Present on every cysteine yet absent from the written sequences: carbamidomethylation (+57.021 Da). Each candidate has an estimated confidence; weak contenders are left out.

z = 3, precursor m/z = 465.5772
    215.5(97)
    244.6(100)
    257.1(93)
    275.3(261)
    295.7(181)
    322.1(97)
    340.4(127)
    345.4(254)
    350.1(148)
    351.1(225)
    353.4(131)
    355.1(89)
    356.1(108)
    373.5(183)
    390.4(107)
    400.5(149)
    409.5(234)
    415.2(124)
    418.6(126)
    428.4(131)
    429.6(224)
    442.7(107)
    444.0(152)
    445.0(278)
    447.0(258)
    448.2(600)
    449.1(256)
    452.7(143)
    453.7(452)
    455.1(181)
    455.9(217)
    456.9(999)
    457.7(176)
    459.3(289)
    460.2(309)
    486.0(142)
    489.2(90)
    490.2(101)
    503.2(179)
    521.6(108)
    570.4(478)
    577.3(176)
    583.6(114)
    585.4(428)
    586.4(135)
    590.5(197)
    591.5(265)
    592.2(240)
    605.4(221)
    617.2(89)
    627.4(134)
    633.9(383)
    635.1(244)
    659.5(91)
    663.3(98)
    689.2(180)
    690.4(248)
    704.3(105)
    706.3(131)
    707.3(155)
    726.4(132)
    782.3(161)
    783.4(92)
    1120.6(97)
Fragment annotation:
m/z 453.7: b8++
m/z 633.9: y11++
m/z 275.3: y2
m/z 345.4: y6++
m/z 590.5: y5
m/z 689.2: y6 or b6-NH3
m/z 503.2: b9++ or y9++
m/z 577.3: b5
m/z 706.3: b6
m/z 390.4: y3
m/z 1120.6: b10
m/z 489.2: y4
Rank 1: KDFADEVTVDKK
Posterior probability: 0.99
Formula: C61H99N15O22; Calculated mass: 1393.7089 Da; Matched intensity: 20%; Bond coverage: 7 of 11; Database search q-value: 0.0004; Source protein: SnoaL-like domain-containing protein (KP509_25G057200, A0A8T2RTB5); Location: 49-60; Species: Ceratopteris richardii; Neutral mass: 1393.710 Da

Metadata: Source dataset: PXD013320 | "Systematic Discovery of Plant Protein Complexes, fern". Sample organism: Ceratopteris richardii. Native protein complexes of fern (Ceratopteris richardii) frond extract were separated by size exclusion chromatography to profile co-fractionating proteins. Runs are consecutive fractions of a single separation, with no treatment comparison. Recorded for this sample: run type: fraction series; material: frond extract; extract: native extract, size exclusion chromatography. Protease: trypsin. For these measurements the instrument was Orbitrap Fusion. Fragment m/z values are accurate only to about 0.5.